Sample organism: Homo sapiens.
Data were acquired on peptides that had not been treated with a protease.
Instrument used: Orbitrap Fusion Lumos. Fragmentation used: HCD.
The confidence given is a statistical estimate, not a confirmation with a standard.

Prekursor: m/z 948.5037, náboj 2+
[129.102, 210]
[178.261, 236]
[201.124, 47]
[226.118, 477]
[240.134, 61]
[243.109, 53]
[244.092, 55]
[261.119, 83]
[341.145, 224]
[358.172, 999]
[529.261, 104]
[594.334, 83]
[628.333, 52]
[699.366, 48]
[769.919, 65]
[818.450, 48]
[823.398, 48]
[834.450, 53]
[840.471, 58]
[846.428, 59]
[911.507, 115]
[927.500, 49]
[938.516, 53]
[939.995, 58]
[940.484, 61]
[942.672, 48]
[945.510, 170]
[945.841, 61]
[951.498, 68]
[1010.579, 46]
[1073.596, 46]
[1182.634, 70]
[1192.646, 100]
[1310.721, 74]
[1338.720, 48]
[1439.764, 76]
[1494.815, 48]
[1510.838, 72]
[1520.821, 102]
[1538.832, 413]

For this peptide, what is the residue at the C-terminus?
The residue is asparagine (N).

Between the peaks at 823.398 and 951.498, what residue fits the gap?
Gap: 128.100 | Match: lysine (K) | Residue mass: 128.095

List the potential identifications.
  VEKGDVAFVKHQTVPQN | high, 99%

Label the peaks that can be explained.
a2: 201.12
int(PQ): 226.12
y2-H2O: 243.11
y2-NH3: 244.09
y2: 261.12
y3-NH3: 341.15
y3: 358.17
b5: 529.26
b6: 628.33
b7: 699.37
b14++: 769.92
b15++: 818.45
y7: 823.40
y15++: 834.45
b8: 846.43
b9-H2O: 927.50
p-NH3++: 940.00
b9: 945.51
y8: 951.50
b10: 1073.60
b11-H2O: 1192.65
a12: 1310.72
b12: 1338.72
b13: 1439.76
a14: 1510.84
b14-H2O: 1520.82
b14: 1538.83